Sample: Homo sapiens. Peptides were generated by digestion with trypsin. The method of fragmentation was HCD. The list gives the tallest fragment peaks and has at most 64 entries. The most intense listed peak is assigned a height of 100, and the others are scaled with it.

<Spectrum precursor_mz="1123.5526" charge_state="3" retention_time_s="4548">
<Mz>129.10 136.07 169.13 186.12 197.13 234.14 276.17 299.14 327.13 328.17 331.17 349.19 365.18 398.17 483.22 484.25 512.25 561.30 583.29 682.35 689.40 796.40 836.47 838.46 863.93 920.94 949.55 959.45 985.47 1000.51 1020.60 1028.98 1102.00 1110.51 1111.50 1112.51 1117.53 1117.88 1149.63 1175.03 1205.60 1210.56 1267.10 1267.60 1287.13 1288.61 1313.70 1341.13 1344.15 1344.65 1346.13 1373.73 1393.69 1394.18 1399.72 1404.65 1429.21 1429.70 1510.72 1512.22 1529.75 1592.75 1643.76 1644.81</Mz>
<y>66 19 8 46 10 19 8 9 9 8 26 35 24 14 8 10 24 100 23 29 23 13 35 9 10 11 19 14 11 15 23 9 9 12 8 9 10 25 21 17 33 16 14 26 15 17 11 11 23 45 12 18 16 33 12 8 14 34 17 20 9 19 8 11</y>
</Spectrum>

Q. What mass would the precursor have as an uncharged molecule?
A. 3367.636 Da = 3 × (m/z − 1.00728).

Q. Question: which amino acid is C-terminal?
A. That is lysine (K).

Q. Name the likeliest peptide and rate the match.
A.
1) GKYYAVNYPLRDGIDDESYEAIFKPVMSK, probability 0.99

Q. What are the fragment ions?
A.
129.10  y1-H2O
136.07  imm(Y)
169.13  PV-CO internal
186.12  b2
197.13  PV internal
234.14  y2
276.17  FK internal
299.14  YY-CO internal
327.13  YY internal
328.17  PVM internal
331.17  b3-H2O
349.19  b3
365.18  y3
398.17  YYA internal
484.25  a4
512.25  b4
561.30  y5
583.29  b5
682.35  b6
689.40  y6
796.40  b7
836.47  y7
920.94  b16^2+
949.55  y8
959.45  b8
985.47  b17^2+
1020.60  y9
1028.98  b18^2+
1102.00  b19-NH3^2+
1110.51  b19^2+
1117.53  p-H2O^3+
1117.88  p-NH3^3+
1149.63  y10
1175.03  b20^2+
1205.60  y21^2+
1210.56  b21^2+
1267.10  b22^2+
1267.60  b22^2+ M+1
1287.13  y22^2+
1344.15  y23^2+
1344.65  y23^2+ M+1
1393.69  y24^2+
1399.72  y12
1429.21  y25^2+
1429.70  y25^2+ M+1
1510.72  y26^2+

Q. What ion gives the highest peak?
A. The peak at m/z 561.30 is assigned to y5, which represents the last 5 residues (PVMSK), charge 1+.

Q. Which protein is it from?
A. Histone deacetylase 1 (HDAC1, Q13547), residues 219 to 247.

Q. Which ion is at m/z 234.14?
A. m/z 234.14: y2, the last 2 residues (SK), charge 1+.